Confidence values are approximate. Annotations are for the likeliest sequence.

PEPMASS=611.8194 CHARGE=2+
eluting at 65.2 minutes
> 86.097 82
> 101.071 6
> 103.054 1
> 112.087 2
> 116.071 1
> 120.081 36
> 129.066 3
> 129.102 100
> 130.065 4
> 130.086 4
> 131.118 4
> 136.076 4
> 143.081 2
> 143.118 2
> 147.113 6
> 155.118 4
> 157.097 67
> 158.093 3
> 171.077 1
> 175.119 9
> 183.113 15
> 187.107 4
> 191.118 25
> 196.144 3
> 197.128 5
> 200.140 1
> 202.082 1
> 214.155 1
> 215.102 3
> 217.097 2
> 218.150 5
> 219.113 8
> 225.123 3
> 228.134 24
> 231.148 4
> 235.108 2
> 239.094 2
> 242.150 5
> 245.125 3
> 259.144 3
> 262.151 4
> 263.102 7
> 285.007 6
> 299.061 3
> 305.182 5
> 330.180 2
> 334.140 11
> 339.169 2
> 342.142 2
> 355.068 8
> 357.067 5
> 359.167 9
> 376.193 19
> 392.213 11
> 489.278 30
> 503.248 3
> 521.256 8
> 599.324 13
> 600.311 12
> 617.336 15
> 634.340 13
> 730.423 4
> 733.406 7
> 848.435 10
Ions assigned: y1 at 147.113, y2 at 218.150, y3 at 305.182, y4 at 392.213, y5 at 521.256, y6 at 634.340, y7 at 733.406, y8 at 848.435, b2 at 157.097, b3 at 228.134, y1-NH3 at 130.086, y5-H2O at 503.248, a2 at 129.102, a3 at 200.140, int. DV-CO at 187.107, int. AF-CO at 191.118, int. DV at 215.102, int. AF at 219.113, int. FD-CO at 235.108, int. FD at 263.102, int. AFD at 334.140, L/I immonium at 86.097, F immonium at 120.081
Peptide candidates:
1) GVAFDVLESSAK, 99%
Modified residues: none
Elemental formula: C54H87N13O19
Mass error: +0.1 ppm
Share of listed intensity explained: 66%
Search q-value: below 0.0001
Protein match: 2-isopropylmalate synthase (leuA, A0A0B6AII9)
Residues: 478-489
Measured neutral mass: 1221.624 Da

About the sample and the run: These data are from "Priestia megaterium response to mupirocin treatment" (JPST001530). Organism: Priestia megaterium NBRC 15308 = ATCC 14581. Recorded for this sample: strain: NBRC 15308 (ATCC 14581). Proteins were cut into peptides with trypsin. The mass spectrometer was Q Exactive.